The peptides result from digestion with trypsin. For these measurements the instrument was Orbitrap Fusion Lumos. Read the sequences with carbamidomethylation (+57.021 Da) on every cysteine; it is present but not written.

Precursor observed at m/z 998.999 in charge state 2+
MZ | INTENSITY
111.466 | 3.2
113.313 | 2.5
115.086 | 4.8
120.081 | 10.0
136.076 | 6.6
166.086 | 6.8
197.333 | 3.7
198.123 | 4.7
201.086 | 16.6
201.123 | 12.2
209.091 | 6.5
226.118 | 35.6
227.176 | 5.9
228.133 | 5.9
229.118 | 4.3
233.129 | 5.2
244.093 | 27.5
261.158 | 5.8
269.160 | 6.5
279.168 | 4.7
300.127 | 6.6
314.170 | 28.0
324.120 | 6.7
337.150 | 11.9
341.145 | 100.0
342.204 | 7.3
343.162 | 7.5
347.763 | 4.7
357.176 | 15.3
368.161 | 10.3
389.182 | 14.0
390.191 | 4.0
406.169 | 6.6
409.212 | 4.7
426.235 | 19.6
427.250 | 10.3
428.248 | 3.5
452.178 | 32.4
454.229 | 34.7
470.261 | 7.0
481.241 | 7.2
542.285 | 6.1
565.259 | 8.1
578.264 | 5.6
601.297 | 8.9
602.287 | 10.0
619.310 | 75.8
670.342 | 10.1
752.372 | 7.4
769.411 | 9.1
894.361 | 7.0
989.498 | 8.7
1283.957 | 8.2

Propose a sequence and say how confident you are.
AELIDQVGYFIEPQDLF, 99%

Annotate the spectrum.
120.081 [immonium F] | 136.076 [immonium Y] | 166.086 [y_1] | 201.086 [b_2] | 261.158 [y_2-H2O] | 279.168 [y_2] | 314.170 [b_3] | 341.145 [int. PQD] | 342.204 [int. LID] | 343.162 [int. DQV] | 357.176 [int. IDQ] | 368.161 [int. GYF] | 427.250 [b_4] | 454.229 [int. PQDL] | 470.261 [int. LIDQ] | 481.241 [int. GYFI] | 542.285 [b_5] | 601.297 [y_5-H2O] | 602.287 [y_5-NH3] | 619.310 [y_5] | 670.342 [b_6] | 752.372 [b_7-NH3] | 769.411 [b_7] | 989.498 [b_9]